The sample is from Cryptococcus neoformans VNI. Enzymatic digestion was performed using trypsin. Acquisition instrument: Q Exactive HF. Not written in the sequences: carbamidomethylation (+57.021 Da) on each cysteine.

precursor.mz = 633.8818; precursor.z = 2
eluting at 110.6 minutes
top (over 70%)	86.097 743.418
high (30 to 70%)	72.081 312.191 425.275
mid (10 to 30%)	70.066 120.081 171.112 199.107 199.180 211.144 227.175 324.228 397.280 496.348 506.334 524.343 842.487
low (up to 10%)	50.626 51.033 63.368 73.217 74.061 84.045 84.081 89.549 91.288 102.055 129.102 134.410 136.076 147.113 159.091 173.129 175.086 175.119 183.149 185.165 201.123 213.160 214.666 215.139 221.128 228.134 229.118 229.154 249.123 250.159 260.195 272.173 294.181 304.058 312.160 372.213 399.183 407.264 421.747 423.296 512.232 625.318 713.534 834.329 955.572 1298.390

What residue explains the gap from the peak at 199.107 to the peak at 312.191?
The separation is 113.084, consistent with leucine or isoleucine (L/I) at residue mass 113.084.

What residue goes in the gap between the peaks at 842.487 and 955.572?
The spacing of 113.085 matches leucine or isoleucine (L/I), whose residue mass is 113.084.

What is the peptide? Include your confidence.
TPLLVPLNFPR
P(correct): 0.99
Next best: none close

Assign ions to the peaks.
[(70.07, "imm. P"), (72.08, "imm. V"), (74.06, "a(1)"), (86.10, "imm. L/I"), (120.08, "imm. F"), (171.11, "a(2)"), (175.12, "y(1)"), (183.15, "internal-PL-CO"), (185.17, "internal-LV-CO"), (199.11, "b(2)"), (199.18, "internal-LL-CO"), (211.14, "internal-PL"), (213.16, "internal-LV"), (227.18, "internal-LL"), (228.13, "internal-LN"), (272.17, "y(2)"), (294.18, "b(3)-H2O"), (312.19, "b(3)"), (324.23, "internal-PLL"), (372.21, "y(6) 2+"), (397.28, "a(4)"), (407.26, "b(4)-H2O"), (421.75, "y(7) 2+"), (423.30, "internal-PLLV"), (425.28, "b(4)"), (496.35, "a(5)"), (506.33, "b(5)-H2O"), (524.34, "b(5)"), (743.42, "y(6)"), (842.49, "y(7)"), (955.57, "y(8)")]

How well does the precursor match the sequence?
Expected m/z 633.8821; deviation -0.4 ppm.

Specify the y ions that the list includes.
y1, y2, y6, y7 and y8.